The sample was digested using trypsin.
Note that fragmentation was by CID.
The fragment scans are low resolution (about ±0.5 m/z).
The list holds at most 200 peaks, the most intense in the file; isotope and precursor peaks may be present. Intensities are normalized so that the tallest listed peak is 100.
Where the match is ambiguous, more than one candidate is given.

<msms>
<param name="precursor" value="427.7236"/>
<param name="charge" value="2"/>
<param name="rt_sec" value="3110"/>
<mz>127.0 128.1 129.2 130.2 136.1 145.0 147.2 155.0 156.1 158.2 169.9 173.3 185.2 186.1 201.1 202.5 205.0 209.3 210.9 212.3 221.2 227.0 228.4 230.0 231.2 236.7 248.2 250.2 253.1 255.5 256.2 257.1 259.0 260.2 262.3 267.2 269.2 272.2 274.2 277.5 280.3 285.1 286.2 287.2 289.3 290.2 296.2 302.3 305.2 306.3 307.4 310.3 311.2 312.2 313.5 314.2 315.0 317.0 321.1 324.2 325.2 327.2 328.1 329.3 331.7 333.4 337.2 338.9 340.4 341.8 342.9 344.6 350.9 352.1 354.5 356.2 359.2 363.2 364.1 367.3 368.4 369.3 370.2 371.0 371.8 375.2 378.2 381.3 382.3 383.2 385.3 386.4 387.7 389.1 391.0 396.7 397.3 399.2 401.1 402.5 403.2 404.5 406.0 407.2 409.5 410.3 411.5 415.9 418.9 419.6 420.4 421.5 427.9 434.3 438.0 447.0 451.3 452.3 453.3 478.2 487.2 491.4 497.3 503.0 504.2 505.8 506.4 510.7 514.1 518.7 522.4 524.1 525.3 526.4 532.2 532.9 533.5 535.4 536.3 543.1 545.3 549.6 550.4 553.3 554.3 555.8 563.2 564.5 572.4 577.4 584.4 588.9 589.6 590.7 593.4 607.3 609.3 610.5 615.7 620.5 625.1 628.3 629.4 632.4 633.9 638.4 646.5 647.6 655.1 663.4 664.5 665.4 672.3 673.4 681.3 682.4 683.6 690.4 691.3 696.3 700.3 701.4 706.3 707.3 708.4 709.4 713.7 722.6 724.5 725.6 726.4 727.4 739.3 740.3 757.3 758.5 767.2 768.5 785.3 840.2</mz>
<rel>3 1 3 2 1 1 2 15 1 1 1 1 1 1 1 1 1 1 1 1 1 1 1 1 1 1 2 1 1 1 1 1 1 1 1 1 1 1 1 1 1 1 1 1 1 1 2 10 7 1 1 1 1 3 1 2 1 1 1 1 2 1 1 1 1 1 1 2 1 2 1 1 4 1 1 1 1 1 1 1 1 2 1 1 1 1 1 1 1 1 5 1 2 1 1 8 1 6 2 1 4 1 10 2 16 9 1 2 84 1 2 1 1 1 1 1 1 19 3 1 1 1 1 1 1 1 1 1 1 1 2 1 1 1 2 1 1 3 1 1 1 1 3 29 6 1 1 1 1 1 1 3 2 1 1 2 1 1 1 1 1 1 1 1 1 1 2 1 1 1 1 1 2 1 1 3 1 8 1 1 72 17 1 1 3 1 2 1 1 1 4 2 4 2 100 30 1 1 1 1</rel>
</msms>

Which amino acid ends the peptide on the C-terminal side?
Lysine, symbol K.

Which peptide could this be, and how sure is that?
PGFTFGTK
Chance of being right: 99%

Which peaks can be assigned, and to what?
  757.3 y7
  418.9 precursor-H2O++
  700.3 y6
  758.5 y7 isotope
  553.3 y5
  452.3 y4
  701.4 y6 isotope
  155.0 b2
  302.3 b3
  690.4 b7-H2O
  305.2 y3
  554.3 y5 isotope
  385.3 b4-H2O
  403.2 b4
  739.3 y7-H2O
  350.9 y6++
  129.2 y1-H2O
  682.4 y6-H2O
  453.3 y4 isotope
  127.0 a2
  550.4 b5
  535.4 y5-H2O
  708.4 b7
  532.2 b5-H2O
  147.2 y1
  740.3 y7-H2O isotope
  691.3 b7-H2O isotope
  683.6 y6-H2O isotope
  709.4 b7 isotope
  536.3 y5-H2O isotope
  386.4 b4-H2O isotope